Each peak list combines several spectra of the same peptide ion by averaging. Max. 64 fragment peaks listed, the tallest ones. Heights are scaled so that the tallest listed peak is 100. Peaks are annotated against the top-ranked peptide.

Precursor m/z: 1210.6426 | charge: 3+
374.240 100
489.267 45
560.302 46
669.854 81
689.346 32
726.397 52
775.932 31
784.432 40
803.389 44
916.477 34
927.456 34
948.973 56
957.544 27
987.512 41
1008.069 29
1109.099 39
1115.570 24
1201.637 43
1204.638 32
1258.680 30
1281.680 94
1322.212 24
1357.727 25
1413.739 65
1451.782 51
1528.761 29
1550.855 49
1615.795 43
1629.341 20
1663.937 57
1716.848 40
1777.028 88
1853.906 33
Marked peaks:
- 374.240: y4
- 489.267: y5
- 560.302: y6
- 669.854: b14^2
- 689.346: y7
- 726.397: b15^2
- 775.932: b16^2
- 784.432: b8
- 803.389: y8
- 916.477: y9
- 927.456: y18^2
- 957.544: b19^2
- 987.512: y10
- 1008.069: b20^2
- 1109.099: b22^2
- 1115.570: y11
- 1201.637: b24^2
- 1204.638: precursor-H2O^3
- 1281.680: b13
- 1322.212: b26^2
- 1357.727: b27^2
- 1413.739: y14
- 1451.782: b15
- 1528.761: y15
- 1550.855: b16
- 1615.795: y16
- 1663.937: b17
- 1716.848: y17
- 1777.028: b18
- 1853.906: y18
Candidate peptides:
* VAGEALSRPVVSDGLVLIHTSN(+0.98)GQLQALNEADGAVK (0.99)
Mods: deamidation on N22
Cleavages seen: 20 of 35
Protein's organism: Escherichia coli

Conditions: Sample origin: Escherichia coli. Note that fragmentation was by HCD.